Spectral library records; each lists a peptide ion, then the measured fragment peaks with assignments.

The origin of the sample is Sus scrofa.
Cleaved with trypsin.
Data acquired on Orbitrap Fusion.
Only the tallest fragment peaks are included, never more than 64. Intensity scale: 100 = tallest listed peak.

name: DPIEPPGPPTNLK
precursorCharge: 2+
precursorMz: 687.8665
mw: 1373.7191
productMz: [120.080, 147.112, 173.495, 173.517, 173.523, 175.119, 183.148, 185.091, 211.143, 213.086, 243.134, 298.176, 308.160, 314.097, 326.129, 326.170, 340.185, 412.237, 427.217, 428.186, 437.203, 455.213, 460.763, 474.234, 480.182, 523.270, 552.268, 572.330, 594.307, 634.283, 661.334, 669.284, 669.392, 676.033, 676.288, 680.795, 681.044, 683.794, 726.414, 774.409, 792.419, 803.419, 823.465, 833.448, 902.511, 903.491, 920.518, 1031.548, 1049.557, 1162.644]
RelativeIntensity: [1, 2, 10, 1, 1, 1, 4, 4, 2, 7, 2, 2, 7, 2, 1, 20, 3, 7, 4, 2, 2, 33, 37, 2, 1, 1, 2, 1, 1, 1, 1, 1, 6, 1, 1, 2, 1, 2, 11, 3, 3, 1, 15, 1, 4, 2, 100, 8, 7, 2]
label: [null, "y1+", null, null, null, null, "int. PI-CO", "a2+", "int. PI", "b2+", "int. IE", "a3+", "b3-H2O+", null, null, "b3+", "int. PIE", "y8++", "a4+", null, "b4-H2O+", "b4+", "y9++", null, null, null, "b5+", null, null, null, null, null, "y6+", null, null, null, null, null, "y7+", null, null, null, "y8+", null, "y9-H2O+", "y9-NH3+", "y9+", "y10-H2O+", "y10+", "y11+"]
Match confidence: 99%